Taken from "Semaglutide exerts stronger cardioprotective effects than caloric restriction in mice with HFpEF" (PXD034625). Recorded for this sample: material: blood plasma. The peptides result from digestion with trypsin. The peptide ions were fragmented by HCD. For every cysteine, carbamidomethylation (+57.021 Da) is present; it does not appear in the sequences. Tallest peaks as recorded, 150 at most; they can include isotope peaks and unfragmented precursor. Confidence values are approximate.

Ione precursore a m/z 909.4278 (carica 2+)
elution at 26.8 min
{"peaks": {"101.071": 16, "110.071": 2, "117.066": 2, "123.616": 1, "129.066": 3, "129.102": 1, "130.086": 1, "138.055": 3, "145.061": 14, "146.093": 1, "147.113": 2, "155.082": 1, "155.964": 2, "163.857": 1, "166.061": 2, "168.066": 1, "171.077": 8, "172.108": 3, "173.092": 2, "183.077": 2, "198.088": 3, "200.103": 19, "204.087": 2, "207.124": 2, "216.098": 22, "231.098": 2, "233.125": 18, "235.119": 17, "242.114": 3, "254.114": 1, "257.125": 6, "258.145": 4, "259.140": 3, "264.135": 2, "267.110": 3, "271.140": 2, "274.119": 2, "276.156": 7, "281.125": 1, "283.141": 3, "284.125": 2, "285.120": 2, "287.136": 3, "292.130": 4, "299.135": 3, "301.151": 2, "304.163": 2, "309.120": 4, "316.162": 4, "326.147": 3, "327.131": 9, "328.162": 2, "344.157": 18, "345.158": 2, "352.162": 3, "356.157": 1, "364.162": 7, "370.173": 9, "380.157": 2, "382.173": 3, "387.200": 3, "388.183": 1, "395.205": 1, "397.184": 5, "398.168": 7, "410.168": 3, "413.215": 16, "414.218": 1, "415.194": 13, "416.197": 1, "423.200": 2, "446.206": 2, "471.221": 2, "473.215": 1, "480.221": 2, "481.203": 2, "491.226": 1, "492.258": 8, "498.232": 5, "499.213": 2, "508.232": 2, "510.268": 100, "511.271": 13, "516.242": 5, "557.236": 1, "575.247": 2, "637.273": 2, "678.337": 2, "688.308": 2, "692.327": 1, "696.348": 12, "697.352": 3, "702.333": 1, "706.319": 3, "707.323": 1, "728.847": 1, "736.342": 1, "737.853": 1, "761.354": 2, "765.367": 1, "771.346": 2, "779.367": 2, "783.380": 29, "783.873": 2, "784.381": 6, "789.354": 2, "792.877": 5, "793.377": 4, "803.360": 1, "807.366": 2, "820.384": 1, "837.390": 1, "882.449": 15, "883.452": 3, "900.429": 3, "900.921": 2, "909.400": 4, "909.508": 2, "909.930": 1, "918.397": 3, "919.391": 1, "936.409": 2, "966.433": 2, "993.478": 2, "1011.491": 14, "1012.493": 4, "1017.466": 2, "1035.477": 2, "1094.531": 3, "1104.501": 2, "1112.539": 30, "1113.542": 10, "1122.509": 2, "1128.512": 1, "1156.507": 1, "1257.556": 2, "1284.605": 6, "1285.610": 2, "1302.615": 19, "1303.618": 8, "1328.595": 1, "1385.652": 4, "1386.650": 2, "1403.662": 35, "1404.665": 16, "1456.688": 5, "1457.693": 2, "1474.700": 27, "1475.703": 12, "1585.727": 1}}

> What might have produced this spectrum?
1. SGAQATW[+3.9949]TEVSWPHEK - good

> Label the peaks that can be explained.
| m/z | ion |
|---|---|
| 147.113 | y1 |
| 276.156 | y2 |
| 413.215 | y3 |
| 510.268 | y4 |
| 696.348 | y5 |
| 783.380 | y6 |
| 882.449 | y7 |
| 1011.491 | y8 |
| 1112.539 | y9 |
| 1302.615 | y10 |
| 1403.662 | y11 |
| 702.333 | y11(2+) |
| 1474.700 | y12 |
| 737.853 | y12(2+) |
| 145.061 | b2 |
| 216.098 | b3 |
| 344.157 | b4 |
| 415.194 | b5 |
| 516.242 | b6 |
| 706.319 | b7 |
| 807.366 | b8 |
| 936.409 | b9 |
| 1035.477 | b10 |
| 1122.509 | b11 |
| 129.102 | y1-H2O |
| 130.086 | y1-NH3 |
| 258.145 | y2-H2O |
| 395.205 | y3-H2O |
| 492.258 | y4-H2O |
| 678.337 | y5-H2O |
| 765.367 | y6-H2O |
| 993.478 | y8-H2O |
| 1094.531 | y9-H2O |
| 1284.605 | y10-H2O |
| 1385.652 | y11-H2O |
| 1456.688 | y12-H2O |
| 728.847 | y12-H2O(2+) |
| 1585.727 | y13-NH3 |
| 792.877 | y13-H2O(2+) |
| 198.088 | b3-H2O |
| 326.147 | b4-H2O |
| 327.131 | b4-NH3 |
| 397.184 | b5-H2O |
| 398.168 | b5-NH3 |
| 498.232 | b6-H2O |
| 499.213 | b6-NH3 |
| 688.308 | b7-H2O |
| 789.354 | b8-H2O |
| 918.397 | b9-H2O |
| 1017.466 | b10-H2O |
| 1104.501 | b11-H2O |
| 117.066 | a2 |
| 316.162 | a4 |
| 387.200 | a5 |
| 779.367 | a8 |
| 900.429 | precursor-H2O(2+) |
| 129.066 | internal GA |
| 155.082 | internal AT-H2O |
| 172.108 | internal AQ-CO |
| 173.092 | internal AT |
| 200.103 | internal AQ |
| 207.124 | internal PH-CO |
| 231.098 | internal TE |
| 235.119 | internal PH |
| 257.125 | internal GAQ |
| 264.135 | internal TW[+3.9949]-CO |
| 267.110 | internal HE |
| 271.140 | internal AQA |
| 274.119 | internal SW |
| 283.141 | internal QAT-H2O |
| 292.130 | internal TW[+3.9949] |
| 301.151 | internal QAT |
| 328.162 | internal GAQA |
| 364.162 | internal PHE |
| 491.226 | internal QATW[+3.9949] |
| 508.232 | internal SWPH |
| 101.071 | imm(Q) |
| 110.071 | imm(H) |
| 345.158 | b4 13C |
| 414.218 | y3 13C |
| 416.197 | b5 13C |
| 511.271 | y4 13C |
| 697.352 | y5 13C |
| 707.323 | b7 13C |
| 784.381 | y6 13C |
| 793.377 | y13-H2O(2+) 13C |
| 883.452 | y7 13C |
| 1012.493 | y8 13C |
| 1113.542 | y9 13C |
| 1285.610 | y10-H2O 13C |
| 1303.618 | y10 13C |
| 1386.650 | y11-H2O 13C |
| 1404.665 | y11 13C |
| 1457.693 | y12-H2O 13C |
| 1475.703 | y12 13C |

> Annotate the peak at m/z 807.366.
It is b8 at m/z 807.366: the first 8 residues (SGAQATWT), charge 1+.